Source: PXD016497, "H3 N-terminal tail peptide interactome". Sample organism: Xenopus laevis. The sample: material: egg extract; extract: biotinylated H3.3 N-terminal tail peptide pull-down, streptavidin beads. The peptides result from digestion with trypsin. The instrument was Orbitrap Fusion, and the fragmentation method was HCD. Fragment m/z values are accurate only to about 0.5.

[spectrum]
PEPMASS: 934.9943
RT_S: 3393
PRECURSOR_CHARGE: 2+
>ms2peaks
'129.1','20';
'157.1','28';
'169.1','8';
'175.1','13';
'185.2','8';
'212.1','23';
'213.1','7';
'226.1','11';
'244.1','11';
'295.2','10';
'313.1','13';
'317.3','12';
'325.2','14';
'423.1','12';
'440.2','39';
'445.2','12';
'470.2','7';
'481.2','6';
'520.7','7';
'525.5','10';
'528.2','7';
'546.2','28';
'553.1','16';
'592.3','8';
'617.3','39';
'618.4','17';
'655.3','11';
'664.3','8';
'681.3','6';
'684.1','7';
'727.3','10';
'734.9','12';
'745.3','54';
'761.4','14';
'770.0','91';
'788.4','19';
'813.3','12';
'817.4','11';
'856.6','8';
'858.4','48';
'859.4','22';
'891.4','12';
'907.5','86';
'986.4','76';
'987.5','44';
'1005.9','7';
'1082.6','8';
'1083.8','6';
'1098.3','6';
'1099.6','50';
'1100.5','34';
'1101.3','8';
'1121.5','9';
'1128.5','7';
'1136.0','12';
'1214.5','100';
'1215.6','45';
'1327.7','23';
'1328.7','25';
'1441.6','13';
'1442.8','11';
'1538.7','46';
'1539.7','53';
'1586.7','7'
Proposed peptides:
1. GVSSPNLDIQLQATQAAR (prob. 99%)
Elemental formula: C78H133N25O28
Matched intensity: 68%
Backbone bonds with an ion: 14 of 17
Protein match: Importin subunit alpha (kpna2.L, Q7ZYI0)
Position in protein: 81-98
Taxon: Xenopus laevis
Measured neutral mass: 1867.974 Da
Order taken from the database: G1-V2, Q15-A17
Fragment annotation: 129.1 is a2, 157.1 is b2, 175.1 is y1, 226.1 is b3-H2O, 244.1 is b3, 313.1 is b4-H2O, 445.2 is y4, 528.2 is y5-H2O, 546.2 is y5, 617.3 is y6, 618.4 is y6 M+1, 655.3 is b7, 664.3 is y12^2, 727.3 is y7-H2O, 745.3 is y7, 770.0 is y14^2, 813.3 is y15^2, 858.4 is y8, 859.4 is y8 M+1, 986.4 is y9, 987.5 is y9 M+1, 1082.6 is y10-NH3, 1099.6 is y10, 1100.5 is y10 M+1, 1214.5 is y11, 1215.6 is y11 M+1, 1327.7 is y12, 1441.6 is y13, 1442.8 is y13 M+1, 1538.7 is y14, 1539.7 is y14 M+1